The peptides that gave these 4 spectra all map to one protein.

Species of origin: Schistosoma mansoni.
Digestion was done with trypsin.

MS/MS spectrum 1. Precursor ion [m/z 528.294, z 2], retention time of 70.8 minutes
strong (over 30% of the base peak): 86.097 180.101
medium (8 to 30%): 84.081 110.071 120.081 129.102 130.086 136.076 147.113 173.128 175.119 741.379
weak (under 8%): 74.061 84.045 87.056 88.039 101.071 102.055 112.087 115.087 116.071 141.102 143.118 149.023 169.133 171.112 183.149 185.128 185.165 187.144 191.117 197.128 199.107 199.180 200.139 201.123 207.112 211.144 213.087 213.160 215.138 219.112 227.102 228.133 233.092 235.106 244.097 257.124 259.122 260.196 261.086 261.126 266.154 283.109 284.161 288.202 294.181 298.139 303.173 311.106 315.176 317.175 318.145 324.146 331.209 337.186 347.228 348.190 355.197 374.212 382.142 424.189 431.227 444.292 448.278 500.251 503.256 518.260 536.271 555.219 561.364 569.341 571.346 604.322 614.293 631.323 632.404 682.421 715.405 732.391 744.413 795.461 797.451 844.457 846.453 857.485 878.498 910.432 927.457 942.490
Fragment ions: y1 +K at 147.113, y2 +I at 260.196, y3 +S at 347.228, y4 +T at 448.278, y5 +I at 561.364, y6 +A at 632.404, y7 +Y at 795.461, y8 +M[Oxidation] at 942.490, b2 +IM[Oxidation] at 261.126, b3 +Y at 424.189, y1-H2O at 129.102, y1-NH3 at 130.086, y8-CH4SO at 878.498, b2-CH4SO at 197.128, b4-CH4SO at 431.227, b7-CH4SO at 732.391, int. YAI at 348.190, int. M[Oxidation]YA at 382.142, imm(T) at 74.061, imm(K-NH3) at 84.081, imm(L/I) at 86.097, imm(Y) at 136.076
Match: IM[Oxidation]YAITSIK
Estimated probability: 0.99

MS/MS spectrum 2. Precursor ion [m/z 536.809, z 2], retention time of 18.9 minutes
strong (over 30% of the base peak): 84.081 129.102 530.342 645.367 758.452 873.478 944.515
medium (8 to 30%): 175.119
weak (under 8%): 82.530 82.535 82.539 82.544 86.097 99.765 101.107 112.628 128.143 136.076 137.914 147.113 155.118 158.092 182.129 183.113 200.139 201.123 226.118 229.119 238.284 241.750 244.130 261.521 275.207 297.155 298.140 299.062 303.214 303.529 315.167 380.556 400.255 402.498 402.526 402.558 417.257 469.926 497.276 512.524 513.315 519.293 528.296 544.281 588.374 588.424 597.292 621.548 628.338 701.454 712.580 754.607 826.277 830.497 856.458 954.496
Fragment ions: y1 +R at 175.119, y2 +K at 303.214, y3 +N at 417.257, y4 +L at 530.342, y5 +D at 645.367, y6 +I at 758.452, y7 +D at 873.478, y8 +A at 944.515, b2 +KA at 200.139, b3 +D at 315.167, y1-NH3 at 158.092, y4-NH3 at 513.315, y5-NH3 at 628.338, y7-NH3 at 856.458, b2-H2O at 182.129, b2-NH3 at 183.113, b3-H2O at 297.155, b3-NH3 at 298.140, a1 at 101.107, p-NH3 2+ at 528.296, int. DI-CO at 201.123, int. DI at 229.119, imm(K-NH3) at 84.081, imm(L/I) at 86.097
Match: KADIDLNKR
Estimated probability: 0.99

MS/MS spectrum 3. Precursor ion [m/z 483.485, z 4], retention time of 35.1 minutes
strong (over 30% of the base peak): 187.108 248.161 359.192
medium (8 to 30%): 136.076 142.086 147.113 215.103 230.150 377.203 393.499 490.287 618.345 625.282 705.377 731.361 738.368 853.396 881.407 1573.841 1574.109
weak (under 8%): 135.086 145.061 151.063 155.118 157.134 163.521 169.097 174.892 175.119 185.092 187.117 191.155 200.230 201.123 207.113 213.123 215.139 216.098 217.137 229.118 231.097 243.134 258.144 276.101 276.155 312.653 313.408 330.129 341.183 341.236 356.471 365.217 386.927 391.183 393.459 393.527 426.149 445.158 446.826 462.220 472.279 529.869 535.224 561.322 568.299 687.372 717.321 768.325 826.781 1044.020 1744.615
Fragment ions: y1 +K at 147.113, y2 +T at 248.161, y3 +E at 377.203, y4 +L at 490.287, y5 +A at 561.322, y6 +G at 618.345, y7 +S at 705.377, b2 +DV at 215.103, b3 +D at 330.129, b4 +D at 445.158, y2-H2O at 230.150, y3-H2O at 359.192, y4-H2O at 472.279, y7-H2O at 687.372, a2 at 187.108, int. SG at 145.061, int. LE-CO at 215.139, int. SQ at 216.098, int. ET at 231.097, int. LE at 243.134, int. MSG at 276.101
Match: DVDDGKHSQLMSGALETK
Estimated probability: 0.99

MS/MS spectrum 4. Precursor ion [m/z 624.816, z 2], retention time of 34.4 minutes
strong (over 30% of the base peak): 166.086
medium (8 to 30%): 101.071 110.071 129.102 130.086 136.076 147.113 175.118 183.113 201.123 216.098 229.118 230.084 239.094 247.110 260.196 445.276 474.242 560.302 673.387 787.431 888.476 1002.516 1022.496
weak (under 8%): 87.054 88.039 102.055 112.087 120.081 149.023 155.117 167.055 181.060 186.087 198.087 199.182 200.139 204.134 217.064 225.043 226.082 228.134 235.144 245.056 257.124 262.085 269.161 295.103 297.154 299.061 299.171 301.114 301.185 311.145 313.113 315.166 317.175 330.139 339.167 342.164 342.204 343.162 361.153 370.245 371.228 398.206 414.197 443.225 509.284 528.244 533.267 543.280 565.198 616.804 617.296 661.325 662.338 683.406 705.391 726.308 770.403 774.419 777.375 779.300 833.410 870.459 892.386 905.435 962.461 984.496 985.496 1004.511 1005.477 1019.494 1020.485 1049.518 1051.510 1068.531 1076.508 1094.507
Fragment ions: y1 +K at 147.113, y2 +L at 260.196, y4 +GQ at 445.276, y5 +D at 560.302, y6 +I at 673.387, y7 +N at 787.431, y8 +T at 888.476, y9 +N at 1002.516, b2 +VM[Oxidation] at 247.110, b3 +N at 361.153, y1-H2O at 129.102, y1-NH3 at 130.086, y3-H2O at 370.245, y3-NH3 at 371.228, y5-NH3 at 543.280, y7-NH3 at 770.403, y8-H2O at 870.459, y9-NH3 at 985.496, b2-CH4SO at 183.113, b3-CH4SO at 297.154, int. GQL at 299.171, int. DGQ at 301.114, int. NTN at 330.139, int. NID at 343.162, int. IDGQ at 414.197, int. NTNI at 443.225, imm(N) at 87.054, imm(D) at 88.039, imm(Q) at 101.071
Match: VM[Oxidation]NTNIDGQLK
Estimated probability: 0.99

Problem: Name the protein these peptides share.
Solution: Small ribosomal subunit protein uS13 (G4VH28).

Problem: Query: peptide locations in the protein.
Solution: VMNTNIDGQLK (15-25), IMYAITSIK (26-34), KADIDLNKR (47-55), DVDDGKHSQLMSGALETK (89-106).

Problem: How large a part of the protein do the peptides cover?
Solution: Together they cover 47 out of 152 residues (31%).